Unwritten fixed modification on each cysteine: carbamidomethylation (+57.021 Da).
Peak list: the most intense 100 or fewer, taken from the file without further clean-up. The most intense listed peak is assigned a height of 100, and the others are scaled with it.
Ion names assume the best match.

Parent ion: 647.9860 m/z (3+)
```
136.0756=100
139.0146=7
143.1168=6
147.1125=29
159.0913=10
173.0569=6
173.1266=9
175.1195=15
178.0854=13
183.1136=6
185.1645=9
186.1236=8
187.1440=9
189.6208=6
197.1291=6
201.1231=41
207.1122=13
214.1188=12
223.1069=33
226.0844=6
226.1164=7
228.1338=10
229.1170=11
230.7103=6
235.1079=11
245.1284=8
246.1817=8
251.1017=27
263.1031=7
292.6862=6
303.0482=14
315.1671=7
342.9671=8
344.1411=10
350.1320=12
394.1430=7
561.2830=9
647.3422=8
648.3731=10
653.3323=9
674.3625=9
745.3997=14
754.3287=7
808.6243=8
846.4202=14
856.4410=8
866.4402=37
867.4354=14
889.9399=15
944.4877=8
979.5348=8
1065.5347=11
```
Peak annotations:
* 147.1125 = y1+ +K
* 246.1817 = y2+ +V
* 561.2830 = y5+ +EDA
* 674.3625 = y6+ +I
* 745.3997 = y7+ +A
* 944.4877 = y9+ +AQ
* 846.4202 = y15++
* 889.9399 = y16++ +S
* 251.1017 = b2+ +YS
* 856.4410 = y8-NH3+
* 223.1069 = a2+
* 201.1231 = DL-CO internal
* 207.1122 = SF-CO internal
* 229.1170 = DL internal
* 235.1079 = SF internal
* 344.1411 = DLD internal
* 350.1320 = SFD internal
* 136.0756 = imm Y
Interpretation: YSFDLDKEAQAIEDAVK - confident
Calculated monoisotopic mass: 1940.9367 Da
Mass error: -0.3 ppm

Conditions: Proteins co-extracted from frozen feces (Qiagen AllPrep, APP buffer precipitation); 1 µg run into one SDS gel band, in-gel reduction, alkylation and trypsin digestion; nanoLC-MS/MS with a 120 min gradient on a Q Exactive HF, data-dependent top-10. The sample: organism: human gut metagenome; material: feces; clinical group: healthy; extract: protein fraction from sequential DNA/RNA/protein extraction, in-gel tryptic digest. Protease: trypsin. Mass spectrometer used: Q Exactive HF.